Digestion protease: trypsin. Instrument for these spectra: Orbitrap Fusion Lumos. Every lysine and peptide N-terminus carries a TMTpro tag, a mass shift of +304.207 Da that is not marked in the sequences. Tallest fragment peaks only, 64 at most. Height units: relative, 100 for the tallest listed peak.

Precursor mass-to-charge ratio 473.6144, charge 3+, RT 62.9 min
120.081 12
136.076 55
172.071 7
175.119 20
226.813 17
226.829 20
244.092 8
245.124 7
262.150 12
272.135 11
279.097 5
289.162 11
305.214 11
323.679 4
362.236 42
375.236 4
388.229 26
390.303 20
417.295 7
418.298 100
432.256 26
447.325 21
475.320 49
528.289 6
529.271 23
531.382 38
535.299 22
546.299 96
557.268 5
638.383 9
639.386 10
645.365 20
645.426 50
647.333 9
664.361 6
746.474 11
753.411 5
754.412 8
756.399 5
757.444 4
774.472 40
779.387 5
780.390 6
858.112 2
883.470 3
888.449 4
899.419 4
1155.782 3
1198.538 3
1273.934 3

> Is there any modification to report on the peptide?
Nope.

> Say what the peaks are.
175.119 y1 +R; 262.150 y2 +S; 375.236 y3 +I; 432.256 y4 +G; 546.299 y5 +N; 645.365 y6 +V; 888.449 y8 +NE; 418.298 b1 +I; 531.382 b2 +I; 645.426 b3 +N; 774.472 b4 +E; 245.124 y2-NH3; 528.289 y5-H2O; 529.271 y5-NH3; 756.399 y7-H2O; 757.444 b4-NH3; 390.303 a1; 746.474 a4; 172.071 int. NG; 244.092 int. NE; 305.214 intact tag

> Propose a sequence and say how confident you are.
IINEVNGISR
P(correct): 0.99
Runners-up: none found
Probably co-isolated: GIYDQFVNR, charge 3, m/z 472.59; its peaks: 289.162 y2; 388.229 y3; 475.320 b2; 535.299 y4; 638.383 b3; 753.411 b4